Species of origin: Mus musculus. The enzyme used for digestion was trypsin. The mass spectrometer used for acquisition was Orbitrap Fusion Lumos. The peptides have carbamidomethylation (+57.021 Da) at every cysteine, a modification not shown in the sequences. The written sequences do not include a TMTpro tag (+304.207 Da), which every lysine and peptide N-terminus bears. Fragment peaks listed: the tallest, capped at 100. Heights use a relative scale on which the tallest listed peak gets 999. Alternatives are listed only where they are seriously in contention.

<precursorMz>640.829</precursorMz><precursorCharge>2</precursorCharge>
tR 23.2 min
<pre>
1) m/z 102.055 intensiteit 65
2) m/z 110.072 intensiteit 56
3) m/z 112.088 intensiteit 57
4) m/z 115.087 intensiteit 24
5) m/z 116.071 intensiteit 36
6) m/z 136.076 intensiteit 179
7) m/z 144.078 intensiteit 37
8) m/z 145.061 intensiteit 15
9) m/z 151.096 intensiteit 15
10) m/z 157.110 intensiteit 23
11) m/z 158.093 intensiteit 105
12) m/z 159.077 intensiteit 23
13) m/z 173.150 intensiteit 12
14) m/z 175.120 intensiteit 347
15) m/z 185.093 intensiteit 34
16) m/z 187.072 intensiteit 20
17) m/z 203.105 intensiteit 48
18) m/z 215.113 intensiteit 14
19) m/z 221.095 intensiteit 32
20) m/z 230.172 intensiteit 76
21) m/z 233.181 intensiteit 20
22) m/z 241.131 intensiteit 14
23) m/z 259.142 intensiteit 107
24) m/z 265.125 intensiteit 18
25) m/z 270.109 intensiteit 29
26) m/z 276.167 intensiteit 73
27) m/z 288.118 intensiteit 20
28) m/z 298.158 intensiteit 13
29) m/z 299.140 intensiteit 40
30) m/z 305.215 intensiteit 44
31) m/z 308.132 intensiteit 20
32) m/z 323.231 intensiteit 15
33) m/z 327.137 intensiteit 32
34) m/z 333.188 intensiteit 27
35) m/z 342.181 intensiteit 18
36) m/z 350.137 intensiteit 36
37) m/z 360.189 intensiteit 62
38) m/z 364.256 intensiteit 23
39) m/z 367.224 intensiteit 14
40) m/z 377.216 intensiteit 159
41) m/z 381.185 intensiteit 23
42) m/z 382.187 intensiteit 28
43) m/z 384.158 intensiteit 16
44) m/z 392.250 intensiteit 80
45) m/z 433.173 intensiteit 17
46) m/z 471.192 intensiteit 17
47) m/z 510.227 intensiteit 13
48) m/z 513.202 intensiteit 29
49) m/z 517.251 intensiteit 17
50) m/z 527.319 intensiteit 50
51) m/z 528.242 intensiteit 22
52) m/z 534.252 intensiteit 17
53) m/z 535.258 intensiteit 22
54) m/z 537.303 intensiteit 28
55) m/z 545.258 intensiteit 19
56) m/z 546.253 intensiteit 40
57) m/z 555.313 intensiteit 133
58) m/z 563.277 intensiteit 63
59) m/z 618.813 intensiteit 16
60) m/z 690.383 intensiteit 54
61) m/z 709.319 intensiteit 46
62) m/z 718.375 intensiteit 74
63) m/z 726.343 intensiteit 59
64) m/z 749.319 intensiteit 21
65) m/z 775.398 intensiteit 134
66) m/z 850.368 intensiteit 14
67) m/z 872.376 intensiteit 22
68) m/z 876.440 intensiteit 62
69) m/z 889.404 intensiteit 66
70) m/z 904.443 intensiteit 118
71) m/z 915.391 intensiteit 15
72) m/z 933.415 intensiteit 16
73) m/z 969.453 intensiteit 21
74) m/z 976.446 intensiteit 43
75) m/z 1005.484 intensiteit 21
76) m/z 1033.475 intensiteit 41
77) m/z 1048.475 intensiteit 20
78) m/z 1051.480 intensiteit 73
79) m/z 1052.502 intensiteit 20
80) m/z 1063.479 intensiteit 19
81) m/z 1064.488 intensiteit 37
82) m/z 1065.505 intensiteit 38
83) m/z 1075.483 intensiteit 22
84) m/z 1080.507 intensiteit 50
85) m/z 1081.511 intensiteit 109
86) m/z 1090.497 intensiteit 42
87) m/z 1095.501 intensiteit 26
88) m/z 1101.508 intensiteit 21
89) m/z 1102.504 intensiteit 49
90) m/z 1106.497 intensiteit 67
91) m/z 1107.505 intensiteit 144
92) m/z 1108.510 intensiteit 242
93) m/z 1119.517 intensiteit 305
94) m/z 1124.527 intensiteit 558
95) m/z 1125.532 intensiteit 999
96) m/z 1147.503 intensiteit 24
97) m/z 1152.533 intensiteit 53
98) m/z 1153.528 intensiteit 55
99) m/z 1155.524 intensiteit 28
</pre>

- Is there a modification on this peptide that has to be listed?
  No modification to report.

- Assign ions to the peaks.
  y1 175.120
y2 276.167
y3 377.216
y5 563.277
y6 726.343
y7 889.404
b1 392.250
b2 555.313
b3 718.375
b4 775.398
b5 904.443
b6 1005.484
y1-H2O 157.110
y1-NH3 158.093
y2-NH3 259.142
y3-NH3 360.189
y5-H2O 545.258
y5-NH3 546.253
y6-NH3 709.319
y7-NH3 872.376
b2-H2O 537.303
a1 364.256
a2 527.319
a3 690.383
a5 876.440
int(GET-H2O) 270.109
int(GET) 288.118
int(YGE) 350.137
int(YYG) 384.158
int(YYGE) 513.202
E immonium 102.055
R-NH3 immonium 112.088
Y immonium 136.076
tag ion 305.215

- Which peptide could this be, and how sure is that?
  {"SYYGETTR": 0.99}

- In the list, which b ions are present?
  b1, b2, b3, b4, b5 and b6.